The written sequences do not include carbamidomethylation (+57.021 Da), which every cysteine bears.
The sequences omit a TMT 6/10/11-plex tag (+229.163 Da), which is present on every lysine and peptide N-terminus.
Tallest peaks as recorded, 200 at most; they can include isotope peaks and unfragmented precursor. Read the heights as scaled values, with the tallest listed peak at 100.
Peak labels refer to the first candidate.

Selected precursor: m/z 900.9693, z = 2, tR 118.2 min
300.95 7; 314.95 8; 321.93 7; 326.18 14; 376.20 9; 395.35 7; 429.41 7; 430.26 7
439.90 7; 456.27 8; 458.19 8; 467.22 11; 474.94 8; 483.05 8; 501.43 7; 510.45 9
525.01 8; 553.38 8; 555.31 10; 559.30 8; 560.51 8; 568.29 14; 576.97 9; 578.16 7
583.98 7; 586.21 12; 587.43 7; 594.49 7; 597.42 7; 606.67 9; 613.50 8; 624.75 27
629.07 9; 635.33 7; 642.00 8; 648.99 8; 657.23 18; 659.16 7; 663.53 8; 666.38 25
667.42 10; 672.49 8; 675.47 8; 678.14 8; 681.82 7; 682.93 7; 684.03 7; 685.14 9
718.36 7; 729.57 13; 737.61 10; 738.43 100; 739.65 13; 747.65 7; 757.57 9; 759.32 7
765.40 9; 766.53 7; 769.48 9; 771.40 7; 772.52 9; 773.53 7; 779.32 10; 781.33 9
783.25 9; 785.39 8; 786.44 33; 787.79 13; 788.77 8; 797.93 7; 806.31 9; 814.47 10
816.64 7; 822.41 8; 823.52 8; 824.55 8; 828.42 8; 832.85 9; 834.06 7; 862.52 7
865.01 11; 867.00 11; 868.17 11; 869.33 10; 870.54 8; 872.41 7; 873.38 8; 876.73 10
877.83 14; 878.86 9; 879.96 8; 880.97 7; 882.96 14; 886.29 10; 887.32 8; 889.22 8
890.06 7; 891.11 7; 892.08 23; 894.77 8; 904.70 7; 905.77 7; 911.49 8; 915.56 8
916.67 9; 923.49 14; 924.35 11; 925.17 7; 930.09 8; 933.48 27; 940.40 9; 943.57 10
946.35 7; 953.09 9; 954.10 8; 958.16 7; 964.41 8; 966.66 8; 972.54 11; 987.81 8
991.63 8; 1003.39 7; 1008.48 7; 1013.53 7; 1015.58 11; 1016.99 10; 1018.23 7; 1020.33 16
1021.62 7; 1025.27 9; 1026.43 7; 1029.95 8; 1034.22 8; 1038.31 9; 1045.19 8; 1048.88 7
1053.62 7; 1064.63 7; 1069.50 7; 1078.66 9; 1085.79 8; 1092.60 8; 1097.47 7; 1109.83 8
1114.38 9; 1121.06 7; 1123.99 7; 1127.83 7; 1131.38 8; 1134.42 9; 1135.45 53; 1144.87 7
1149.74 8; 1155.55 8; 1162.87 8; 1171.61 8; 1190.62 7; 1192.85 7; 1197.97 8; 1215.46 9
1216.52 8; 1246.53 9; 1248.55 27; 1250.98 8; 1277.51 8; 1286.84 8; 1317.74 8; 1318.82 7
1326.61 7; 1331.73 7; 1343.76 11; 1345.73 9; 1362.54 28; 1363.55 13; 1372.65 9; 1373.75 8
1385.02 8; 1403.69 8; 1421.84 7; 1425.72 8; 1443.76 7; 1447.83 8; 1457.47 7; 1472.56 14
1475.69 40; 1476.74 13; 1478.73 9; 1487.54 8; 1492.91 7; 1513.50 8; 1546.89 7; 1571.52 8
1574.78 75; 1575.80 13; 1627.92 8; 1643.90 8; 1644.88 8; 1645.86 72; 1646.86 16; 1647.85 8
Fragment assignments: y3 +VAH (326.18) | y5 +NL (553.38) | y6 +L (666.38) | y7 +D (781.33) | y9 +FS (1015.58) | y11 +AE (1215.46) | y12 +Q (1343.76) | y12^2 (672.49) | y13 +E (1472.56) | b2 +VE (458.19) | b3 +Q (586.21) | b4 +A (657.23) | b5 +E (786.44) | b6 +F (933.48) | b7 +S (1020.33) | b8 +D (1135.45) | b9 +L (1248.55) | b10 +N (1362.54) | b11 +L (1475.69) | b12 +V (1574.78) | b13 +A (1645.86) | y12-NH3 (1326.61) | b3-H2O (568.29) | b6-H2O (915.56) | b7-NH3 (1003.39) | a2 (430.26) | prec-H2O^2 (892.08) | y6+i (667.42) | y11+i (1216.52) | b10+i (1363.55) | b11+i (1476.74) | b12+i (1575.80) | b13+i (1646.86)
Putative peptide: VEQAEFSDLNLVAH
Estimated confidence: 0.99
Monoisotopic mass: 1799.9257 Da
Explained intensity: 31%
Bond coverage: 13 of 13
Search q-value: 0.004
Source protein: Synapsin-1 (SYN1, P17600)
Residues: 143-156
Observed mass: 1799.924 Da

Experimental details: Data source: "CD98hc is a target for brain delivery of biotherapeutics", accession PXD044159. organism=Homo sapiens. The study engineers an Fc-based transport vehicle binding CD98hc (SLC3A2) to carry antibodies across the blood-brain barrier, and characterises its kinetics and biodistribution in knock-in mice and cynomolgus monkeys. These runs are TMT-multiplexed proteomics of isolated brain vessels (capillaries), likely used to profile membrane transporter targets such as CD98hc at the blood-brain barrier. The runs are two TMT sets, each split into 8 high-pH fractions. The proteins underwent trypsin digestion. Precursors were fragmented using CID; instrument: Orbitrap Fusion. The fragment scans are low resolution (about ±0.5 m/z).